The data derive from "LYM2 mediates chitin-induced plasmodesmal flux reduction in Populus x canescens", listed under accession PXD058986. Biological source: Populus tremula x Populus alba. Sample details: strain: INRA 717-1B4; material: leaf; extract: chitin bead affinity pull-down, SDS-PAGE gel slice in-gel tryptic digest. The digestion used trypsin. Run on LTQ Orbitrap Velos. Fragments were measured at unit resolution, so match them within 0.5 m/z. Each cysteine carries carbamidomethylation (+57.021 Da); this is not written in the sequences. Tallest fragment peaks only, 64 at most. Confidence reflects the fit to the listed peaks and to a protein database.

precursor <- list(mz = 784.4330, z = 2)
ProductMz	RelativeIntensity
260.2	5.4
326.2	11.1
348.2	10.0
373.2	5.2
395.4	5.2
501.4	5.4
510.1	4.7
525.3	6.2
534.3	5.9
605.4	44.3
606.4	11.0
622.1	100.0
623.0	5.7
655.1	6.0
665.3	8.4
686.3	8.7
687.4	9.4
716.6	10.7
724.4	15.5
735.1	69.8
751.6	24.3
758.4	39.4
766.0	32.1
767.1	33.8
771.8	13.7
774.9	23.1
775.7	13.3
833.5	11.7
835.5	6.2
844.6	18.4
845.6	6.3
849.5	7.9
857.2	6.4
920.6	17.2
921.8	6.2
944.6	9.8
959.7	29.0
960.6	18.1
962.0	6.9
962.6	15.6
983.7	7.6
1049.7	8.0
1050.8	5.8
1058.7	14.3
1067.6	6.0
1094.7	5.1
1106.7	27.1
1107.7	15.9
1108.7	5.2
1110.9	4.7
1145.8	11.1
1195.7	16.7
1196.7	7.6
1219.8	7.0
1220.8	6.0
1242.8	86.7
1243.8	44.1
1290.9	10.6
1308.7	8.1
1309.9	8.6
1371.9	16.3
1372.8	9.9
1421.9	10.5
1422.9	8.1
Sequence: VPEPSVDETIQILK - secure
Chemical formula: C70H118N16O24 | Mass error: +0.6 ppm | Matched intensity: 53% | Backbone bonds with an ion: 11 of 13 | Measured neutral mass: 1566.851 Da | Order not shown by the fragments: E8-I10
Assignments: y2+ (260.2) | b3+ (326.2) | y3+ (373.2) | a4+ (395.4) | y4+ (501.4) | y11++ (622.1) | b7+ (724.4) | y13++ (735.1) | b8-H2O+ (835.5) | y7+ (844.6) | y7+ 13C (845.6) | y8+ (959.7) | y8+ 13C (960.6) | b10-H2O+ (1049.7) | b10-H2O+ 13C (1050.8) | y9+ (1058.7) | b10+ (1067.6) | y10+ (1145.8) | b11+ (1195.7) | b11+ 13C (1196.7) | y11+ (1242.8) | y11+ 13C (1243.8) | b12+ (1308.7) | y12+ (1371.9) | y12+ 13C (1372.8) | b13+ (1421.9) | b13+ 13C (1422.9)